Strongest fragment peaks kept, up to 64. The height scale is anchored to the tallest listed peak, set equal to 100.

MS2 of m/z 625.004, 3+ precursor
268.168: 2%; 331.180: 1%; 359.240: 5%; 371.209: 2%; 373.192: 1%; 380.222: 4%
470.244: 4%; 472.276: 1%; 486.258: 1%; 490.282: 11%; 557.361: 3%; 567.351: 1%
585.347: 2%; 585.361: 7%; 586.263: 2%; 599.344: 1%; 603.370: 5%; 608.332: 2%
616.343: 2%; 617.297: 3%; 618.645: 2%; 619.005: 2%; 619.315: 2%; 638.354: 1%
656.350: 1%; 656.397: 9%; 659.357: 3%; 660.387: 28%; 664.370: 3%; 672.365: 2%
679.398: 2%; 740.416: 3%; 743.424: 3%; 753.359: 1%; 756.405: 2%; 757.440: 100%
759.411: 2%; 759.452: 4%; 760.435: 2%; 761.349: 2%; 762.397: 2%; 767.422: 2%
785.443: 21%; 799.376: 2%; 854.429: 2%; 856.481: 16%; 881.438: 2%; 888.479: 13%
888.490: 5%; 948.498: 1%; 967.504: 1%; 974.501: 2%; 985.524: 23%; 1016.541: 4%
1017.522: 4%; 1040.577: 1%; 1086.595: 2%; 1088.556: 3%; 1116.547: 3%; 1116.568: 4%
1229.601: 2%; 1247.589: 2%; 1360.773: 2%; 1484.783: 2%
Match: KEITLAEAEMPGLMAIR
Match confidence: near certain, 99%
Molecular formula: C81H141N21O25S2; Calculated monoisotopic mass: 1871.9849 Da; Intensity explained: 75%; Bonds covered: 11 of 16; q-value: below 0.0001; From protein: Adenosylhomocysteinase (ahcY, A0A3M7TG64); Residues: 23-39; Taxon: Chryseobacterium nematophagum; Neutral mass: 1871.990 Da; Order not shown by the fragments: K1-T4, A15-R17
Fragment ions:
268.17 PGL internal
359.24 y3
373.19 GLMA internal
470.24 PGLMA internal
472.28 b4
490.28 y4
567.35 b5-H2O
585.36 b5
603.37 y5
619.01 p-H2O^3
656.40 b6
660.39 y6
740.42 y7-NH3
757.44 y7
767.42 b7-H2O
785.44 b7
856.48 b8
888.48 y8
967.50 b9-H2O
985.52 b9
1017.52 y9
1088.56 y10
1116.57 b10
1484.78 y14-H2O

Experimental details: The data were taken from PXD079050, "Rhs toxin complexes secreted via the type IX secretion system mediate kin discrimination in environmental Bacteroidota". The sample derives from Chryseobacterium nematophagum. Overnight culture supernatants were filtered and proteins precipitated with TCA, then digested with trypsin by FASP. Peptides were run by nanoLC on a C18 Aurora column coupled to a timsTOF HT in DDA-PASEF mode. Experimental condition: material: culture supernatant (secreted proteins); time: overnight culture; extract: TCA precipitation. Digested with trypsin. Instrument for these spectra: timsTOF HT.